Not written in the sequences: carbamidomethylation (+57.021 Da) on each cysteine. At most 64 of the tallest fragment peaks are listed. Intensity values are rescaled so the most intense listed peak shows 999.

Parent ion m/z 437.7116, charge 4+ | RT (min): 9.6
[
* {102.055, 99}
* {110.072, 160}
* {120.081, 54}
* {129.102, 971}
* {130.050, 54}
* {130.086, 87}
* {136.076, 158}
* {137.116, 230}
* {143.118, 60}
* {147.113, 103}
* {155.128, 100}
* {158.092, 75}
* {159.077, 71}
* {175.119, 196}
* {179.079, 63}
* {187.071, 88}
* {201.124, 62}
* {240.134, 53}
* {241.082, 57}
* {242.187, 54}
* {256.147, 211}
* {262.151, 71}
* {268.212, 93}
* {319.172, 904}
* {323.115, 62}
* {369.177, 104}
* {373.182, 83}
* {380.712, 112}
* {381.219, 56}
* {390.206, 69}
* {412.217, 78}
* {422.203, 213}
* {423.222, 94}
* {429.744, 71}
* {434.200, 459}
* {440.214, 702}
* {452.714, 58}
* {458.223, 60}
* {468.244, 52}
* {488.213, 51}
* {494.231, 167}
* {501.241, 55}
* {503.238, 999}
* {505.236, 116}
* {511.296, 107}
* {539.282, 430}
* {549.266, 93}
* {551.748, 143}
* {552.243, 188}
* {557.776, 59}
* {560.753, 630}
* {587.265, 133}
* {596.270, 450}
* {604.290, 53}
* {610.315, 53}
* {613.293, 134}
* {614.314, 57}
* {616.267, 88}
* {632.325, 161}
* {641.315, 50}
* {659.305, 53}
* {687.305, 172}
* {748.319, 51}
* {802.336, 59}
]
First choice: EEKAVADTRDQADGSR
Confidence in the match: confident, 99%
PTMs: none; Precursor mass error: +2.3 ppm; Share of listed intensity explained: 62%; Cleavages seen: 11 of 15; Protein's organism: Homo sapiens; Neutral mass: 1746.817 Da; Stretches of unproven order: E1-A4, D10-Q11
Fragment assignments:
- a1, 102.055
- y1-NH3, 158.092
- int(AD-CO), 159.077
- y1, 175.119
- int(AD), 187.071
- b2-H2O, 241.082
- y2, 262.151
- y3, 319.172
- b3-H2O, 369.177
- int(DTR), 373.182
- y4, 434.200
- b4-H2O, 440.214
- y8++, 452.714
- b4, 458.223
- y5-NH3, 488.213
- y9-H2O++, 494.231
- int(TRDQ), 501.241
- y9++, 503.238
- y5, 505.236
- b5-H2O, 539.282
- b10-H2O++, 549.266
- y10-H2O++, 551.748
- y10-NH3++, 552.243
- y10++, 560.753
- y11-H2O++, 587.265
- y11++, 596.270
- b6-H2O, 610.315
- b11-H2O++, 613.293
- y6-NH3, 616.267
- y7, 748.319

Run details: The sample derives from Homo sapiens. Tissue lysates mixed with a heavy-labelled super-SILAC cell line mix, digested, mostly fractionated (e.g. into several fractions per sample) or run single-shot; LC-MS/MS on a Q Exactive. These are HCD spectra.